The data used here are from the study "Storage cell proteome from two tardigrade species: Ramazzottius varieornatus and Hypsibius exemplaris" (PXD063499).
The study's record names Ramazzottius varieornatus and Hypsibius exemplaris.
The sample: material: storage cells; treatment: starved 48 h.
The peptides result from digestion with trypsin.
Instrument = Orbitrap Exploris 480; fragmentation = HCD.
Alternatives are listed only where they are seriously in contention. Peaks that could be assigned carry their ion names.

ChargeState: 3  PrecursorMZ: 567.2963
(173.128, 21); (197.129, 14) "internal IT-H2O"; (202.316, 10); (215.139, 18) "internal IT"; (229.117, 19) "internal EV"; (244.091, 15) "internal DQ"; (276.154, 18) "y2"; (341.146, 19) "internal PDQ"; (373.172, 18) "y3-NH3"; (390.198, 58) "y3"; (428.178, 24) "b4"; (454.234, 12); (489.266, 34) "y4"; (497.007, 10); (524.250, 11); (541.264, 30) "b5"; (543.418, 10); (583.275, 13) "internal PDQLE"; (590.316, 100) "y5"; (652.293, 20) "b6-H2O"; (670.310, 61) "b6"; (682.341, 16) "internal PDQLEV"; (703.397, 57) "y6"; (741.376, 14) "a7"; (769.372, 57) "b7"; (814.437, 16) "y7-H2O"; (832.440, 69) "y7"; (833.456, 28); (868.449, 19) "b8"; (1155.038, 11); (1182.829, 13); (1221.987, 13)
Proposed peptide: SPDQLEVVEITVNEK (prob. 99%)
Precursor mass error: -0.3 ppm
Matched intensity: 84%
Cleavages seen: 10 of 14
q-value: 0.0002